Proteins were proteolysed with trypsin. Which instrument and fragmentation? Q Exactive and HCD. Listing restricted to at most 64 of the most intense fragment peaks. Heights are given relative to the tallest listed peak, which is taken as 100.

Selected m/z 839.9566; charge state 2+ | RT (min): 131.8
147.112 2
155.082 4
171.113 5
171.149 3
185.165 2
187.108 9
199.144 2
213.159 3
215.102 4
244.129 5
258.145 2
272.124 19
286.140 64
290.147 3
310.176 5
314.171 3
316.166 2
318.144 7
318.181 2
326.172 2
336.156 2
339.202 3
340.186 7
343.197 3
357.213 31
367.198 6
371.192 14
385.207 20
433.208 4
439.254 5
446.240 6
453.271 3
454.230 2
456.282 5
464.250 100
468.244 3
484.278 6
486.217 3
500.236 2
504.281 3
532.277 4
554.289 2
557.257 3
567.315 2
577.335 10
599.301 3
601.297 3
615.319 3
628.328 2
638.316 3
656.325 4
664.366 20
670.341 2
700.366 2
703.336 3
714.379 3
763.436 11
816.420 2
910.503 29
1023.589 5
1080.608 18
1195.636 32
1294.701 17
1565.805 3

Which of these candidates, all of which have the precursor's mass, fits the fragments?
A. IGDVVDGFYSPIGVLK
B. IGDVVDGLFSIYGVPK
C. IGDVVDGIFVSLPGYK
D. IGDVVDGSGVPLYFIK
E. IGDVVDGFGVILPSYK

C, i.e. IGDVVDGIFVSLPGYK. In terms of matched b and y ions, the counts are 12 for A, 14 for B, 18 for C, 12 for D and 13 for E.

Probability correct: 99%
Matched peaks:
| m/z | ion |
|---|---|
| 147.11 | y(1) |
| 155.08 | int PG |
| 171.11 | b(2) |
| 171.15 | int VV-CO |
| 187.11 | int VS |
| 199.14 | int VV |
| 215.10 | int DV |
| 258.15 | a(3) |
| 272.12 | int GDV |
| 286.14 | b(3) |
| 310.18 | y(2) |
| 314.17 | int DVV |
| 318.14 | int PGY |
| 318.18 | int GIF |
| 357.21 | a(4) |
| 367.20 | y(3) |
| 371.19 | int GDVV |
| 385.21 | b(4) |
| 433.21 | int DGIF |
| 446.24 | y(4)-H2O |
| 456.28 | a(5) |
| 464.25 | y(4) |
| 484.28 | b(5) |
| 577.34 | y(5) |
| 599.30 | b(6) |
| 628.33 | a(7) |
| 638.32 | b(7)-H2O |
| 656.33 | b(7) |
| 664.37 | y(6) |
| 763.44 | y(7) |
| 910.50 | y(8) |
| 1023.59 | y(9) |
| 1080.61 | y(10) |
| 1195.64 | y(11) |
| 1294.70 | y(12) |